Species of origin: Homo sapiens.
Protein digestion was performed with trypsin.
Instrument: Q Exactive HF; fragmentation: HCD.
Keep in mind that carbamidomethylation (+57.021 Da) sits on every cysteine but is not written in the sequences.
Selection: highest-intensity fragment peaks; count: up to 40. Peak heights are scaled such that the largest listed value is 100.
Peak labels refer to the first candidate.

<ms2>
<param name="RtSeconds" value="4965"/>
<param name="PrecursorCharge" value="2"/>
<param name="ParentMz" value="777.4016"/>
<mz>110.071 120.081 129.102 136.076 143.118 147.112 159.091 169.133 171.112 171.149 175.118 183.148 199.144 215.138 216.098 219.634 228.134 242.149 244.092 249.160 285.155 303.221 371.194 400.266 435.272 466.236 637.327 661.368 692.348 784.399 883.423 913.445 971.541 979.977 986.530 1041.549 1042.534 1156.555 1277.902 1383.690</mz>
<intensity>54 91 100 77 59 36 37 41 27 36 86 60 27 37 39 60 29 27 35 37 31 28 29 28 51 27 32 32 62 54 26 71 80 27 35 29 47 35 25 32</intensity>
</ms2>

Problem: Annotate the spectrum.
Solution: 175.118 y1, 435.272 y3, 637.327 y5, 784.399 y6, 913.445 y7, 1041.549 y8, 1156.555 y9, 1383.690 y12, 692.348 y12^2, 171.112 b2, 228.134 b3, 285.155 b4, 143.118 a2, 120.081 F immonium

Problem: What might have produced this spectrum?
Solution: GIGGLDKEFSDIFR
Confidence in the match: firm, 99%

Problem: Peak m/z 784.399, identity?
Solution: At m/z 784.399: y6, corresponding to the last 6 residues (FSDIFR), charge 1+.

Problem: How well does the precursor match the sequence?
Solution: Taking 777.4016 as the calculated m/z, the error equals +0.1 ppm.

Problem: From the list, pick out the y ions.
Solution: y1, y3, y5, y6, y7, y8, y9 and y12.